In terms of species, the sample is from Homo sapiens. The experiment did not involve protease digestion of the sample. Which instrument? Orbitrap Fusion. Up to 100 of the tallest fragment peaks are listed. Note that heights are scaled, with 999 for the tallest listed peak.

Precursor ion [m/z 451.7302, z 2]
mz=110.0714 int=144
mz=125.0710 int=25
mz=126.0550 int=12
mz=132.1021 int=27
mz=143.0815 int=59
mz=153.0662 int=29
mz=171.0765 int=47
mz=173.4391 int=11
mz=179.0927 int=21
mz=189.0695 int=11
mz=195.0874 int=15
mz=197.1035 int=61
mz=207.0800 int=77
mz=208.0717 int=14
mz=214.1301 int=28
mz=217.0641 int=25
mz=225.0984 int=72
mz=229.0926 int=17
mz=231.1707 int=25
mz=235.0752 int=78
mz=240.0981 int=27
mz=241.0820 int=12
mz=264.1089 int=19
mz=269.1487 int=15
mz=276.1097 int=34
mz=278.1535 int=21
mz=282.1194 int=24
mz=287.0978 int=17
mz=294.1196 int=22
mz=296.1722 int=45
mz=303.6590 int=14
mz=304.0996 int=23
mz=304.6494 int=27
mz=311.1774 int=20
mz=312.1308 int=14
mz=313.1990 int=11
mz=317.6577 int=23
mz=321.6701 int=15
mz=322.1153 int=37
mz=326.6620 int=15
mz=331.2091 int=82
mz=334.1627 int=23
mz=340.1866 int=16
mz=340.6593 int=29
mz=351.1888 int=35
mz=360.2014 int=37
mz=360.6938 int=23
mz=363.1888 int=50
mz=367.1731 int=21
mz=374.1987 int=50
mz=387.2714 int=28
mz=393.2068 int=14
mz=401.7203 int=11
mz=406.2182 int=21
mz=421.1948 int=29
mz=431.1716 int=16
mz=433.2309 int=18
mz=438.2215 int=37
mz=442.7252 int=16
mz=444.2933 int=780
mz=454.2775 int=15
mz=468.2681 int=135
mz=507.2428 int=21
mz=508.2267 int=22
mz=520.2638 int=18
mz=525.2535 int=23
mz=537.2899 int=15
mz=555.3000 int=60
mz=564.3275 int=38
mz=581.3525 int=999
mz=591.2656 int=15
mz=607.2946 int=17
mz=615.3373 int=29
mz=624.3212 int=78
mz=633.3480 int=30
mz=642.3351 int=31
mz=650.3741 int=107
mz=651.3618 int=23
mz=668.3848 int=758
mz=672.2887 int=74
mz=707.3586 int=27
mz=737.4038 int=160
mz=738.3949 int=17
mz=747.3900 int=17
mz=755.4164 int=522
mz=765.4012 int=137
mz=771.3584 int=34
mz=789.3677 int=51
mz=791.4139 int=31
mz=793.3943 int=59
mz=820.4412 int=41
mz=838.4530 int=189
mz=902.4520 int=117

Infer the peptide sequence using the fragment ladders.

The precursor at m/z 451.7302 with charge 2+ has a neutral mass of 901.446 Da.

With water plus a proton (19.018) as the starting point, the y ladder from the C-terminus reads:
y1 132.1021: +113.0843 = L/I
y2 231.1707: +99.0686 = V
y3 387.2714: +156.1007 = R
y4 444.2933: +57.0219 = G
y5 581.3525: +137.0592 = H
y6 668.3848: +87.0323 = S
y7 755.4164: +87.0316 = S
How far from the last y ion to MH+? 147.04 = M(+15.99)

For the b series, read from the N-terminus and start from a proton (1.007):
b2 235.0752: +234.0679 = a gap, perhaps C + M, or M(+15.99) + S
b ion 672.2887: +437.2135 = a stretch of undetermined residues
b ion 771.3584: +99.0697 = V
Last b ion to whole peptide (MH+, less water): 113.08 = L/I

The match is M[Oxidation]SSHGRVL (calculated mass 901.444 Da). The masses do not tell L from I, so that choice is not read from the ladders.

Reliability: almost certain
Peak labels: H immonium (110.07); y(1) (132.10); b(2)-CH4SO (171.08); internal HG (195.09); internal SH-CO (197.10); a(2) (207.08); internal GR (214.13); b(2)-H2O (217.06); internal SH (225.10); y(2) (231.17); b(2) (235.08); internal SHG-H2O (264.11); internal SHG (282.12); internal SSH-H2O (294.12); b(3)-H2O (304.10); internal SSH (312.13); internal GRV (313.20); internal HGR (351.19); y(3) (387.27); internal SHGR (438.22); parent-H2O 2+ (442.73); y(4) (444.29); y(5)-NH3 (564.33); y(5) (581.35); y(6)-H2O (650.37); y(6)-NH3 (651.36); y(6) (668.38); b(6) (672.29); b(7)-CH4SO (707.36); y(7)-H2O (737.40); y(7)-NH3 (738.39); y(7) (755.42); b(7) (771.36); parent (902.45)